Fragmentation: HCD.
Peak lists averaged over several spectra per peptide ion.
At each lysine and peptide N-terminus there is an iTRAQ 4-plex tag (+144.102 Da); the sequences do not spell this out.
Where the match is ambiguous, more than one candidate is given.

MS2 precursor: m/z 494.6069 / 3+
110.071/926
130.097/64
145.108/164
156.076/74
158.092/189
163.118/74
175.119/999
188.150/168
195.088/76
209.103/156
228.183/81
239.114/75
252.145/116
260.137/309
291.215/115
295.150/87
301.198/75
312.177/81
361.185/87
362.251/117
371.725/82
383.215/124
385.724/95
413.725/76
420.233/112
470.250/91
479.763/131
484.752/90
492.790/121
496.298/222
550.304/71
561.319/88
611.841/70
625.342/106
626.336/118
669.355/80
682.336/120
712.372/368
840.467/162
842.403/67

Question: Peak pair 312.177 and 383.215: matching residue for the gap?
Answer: The residue matching the gap of 71.038 is alanine (A), residue mass 71.037.

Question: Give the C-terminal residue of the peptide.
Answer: Arginine, written R.

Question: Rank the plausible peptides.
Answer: DTHKSEIAHR (99%)

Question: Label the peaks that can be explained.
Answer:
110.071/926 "immonium H"
130.097/64 "?"
145.108/164 "cleaved tag"
156.076/74 "?"
158.092/189 "y1-NH3"
163.118/74 "?"
175.119/999 "y1"
188.150/168 "?"
195.088/76 "?"
209.103/156 "int(AH)"
228.183/81 "?"
239.114/75 "int(TH)"
252.145/116 "?"
260.137/309 "b1"
291.215/115 "?"
295.150/87 "y2-NH3"
301.198/75 "?"
312.177/81 "y2"
361.185/87 "b2"
362.251/117 "?"
371.725/82 "?"
383.215/124 "y3"
385.724/95 "b4^2"
413.725/76 "?"
420.233/112 "b5-H2O^2"
470.250/91 "a3"
479.763/131 "?"
484.752/90 "b6-H2O^2"
492.790/121 "y7^2"
496.298/222 "y4"
550.304/71 "b7^2"
561.319/88 "y8^2"
611.841/70 "y9^2"
625.342/106 "y5"
626.336/118 "int(HKSE)"
669.355/80 "?"
682.336/120 "?"
712.372/368 "y6"
840.467/162 "?"
842.403/67 "?"

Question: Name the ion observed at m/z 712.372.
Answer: That peak, m/z 712.372, is y6: the last 6 residues (SEIAHR), charge 1+.

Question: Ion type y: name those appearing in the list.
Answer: y1, y2, y3, y4, y5, y6, y7, y8 and y9.

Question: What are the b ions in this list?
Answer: b1, b2, b4 and b7.